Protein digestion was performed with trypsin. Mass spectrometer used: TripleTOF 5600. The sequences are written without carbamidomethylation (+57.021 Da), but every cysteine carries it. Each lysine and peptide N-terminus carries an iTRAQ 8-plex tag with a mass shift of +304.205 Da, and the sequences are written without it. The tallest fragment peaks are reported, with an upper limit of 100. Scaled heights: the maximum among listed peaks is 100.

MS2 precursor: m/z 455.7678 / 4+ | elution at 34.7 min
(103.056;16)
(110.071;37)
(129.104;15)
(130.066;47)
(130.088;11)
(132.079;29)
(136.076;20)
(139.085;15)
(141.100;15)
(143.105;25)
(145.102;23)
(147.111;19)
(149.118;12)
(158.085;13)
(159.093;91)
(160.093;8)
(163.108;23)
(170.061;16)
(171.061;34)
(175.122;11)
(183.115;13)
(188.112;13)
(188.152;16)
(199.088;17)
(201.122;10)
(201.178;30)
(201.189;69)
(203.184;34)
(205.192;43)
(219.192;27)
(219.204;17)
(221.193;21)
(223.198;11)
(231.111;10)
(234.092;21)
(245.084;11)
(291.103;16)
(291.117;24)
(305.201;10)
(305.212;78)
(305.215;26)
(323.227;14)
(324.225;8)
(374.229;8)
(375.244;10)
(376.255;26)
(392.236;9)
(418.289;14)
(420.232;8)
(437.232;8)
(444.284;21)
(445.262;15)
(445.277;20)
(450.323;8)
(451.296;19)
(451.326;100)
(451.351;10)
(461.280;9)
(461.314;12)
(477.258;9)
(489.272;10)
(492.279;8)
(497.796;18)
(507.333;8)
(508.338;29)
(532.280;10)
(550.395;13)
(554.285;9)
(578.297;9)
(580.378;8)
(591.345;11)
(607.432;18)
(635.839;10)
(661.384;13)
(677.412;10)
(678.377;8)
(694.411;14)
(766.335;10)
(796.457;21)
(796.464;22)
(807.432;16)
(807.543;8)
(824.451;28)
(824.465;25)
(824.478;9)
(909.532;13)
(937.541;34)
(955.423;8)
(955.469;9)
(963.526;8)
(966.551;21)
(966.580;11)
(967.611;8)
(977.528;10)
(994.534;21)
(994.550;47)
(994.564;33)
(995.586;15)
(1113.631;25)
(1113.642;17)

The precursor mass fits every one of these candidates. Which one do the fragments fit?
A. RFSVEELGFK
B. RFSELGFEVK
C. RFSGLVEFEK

RFSELGFEVK (B). Count of matched b and y ions: 2 for A, 5 for B and 2 for C.

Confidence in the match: firm, 99%
Peak identities: 305.212 (cleaved tag), 461.314 (b1), 489.272 (b6-NH3(2+)), 635.839 (b8(2+)), 677.412 (b3-H2O), 796.464 (a4), 807.432 (b4-NH3), 824.451 (b4), 937.541 (b5), 977.528 (b6-NH3), 994.564 (b6)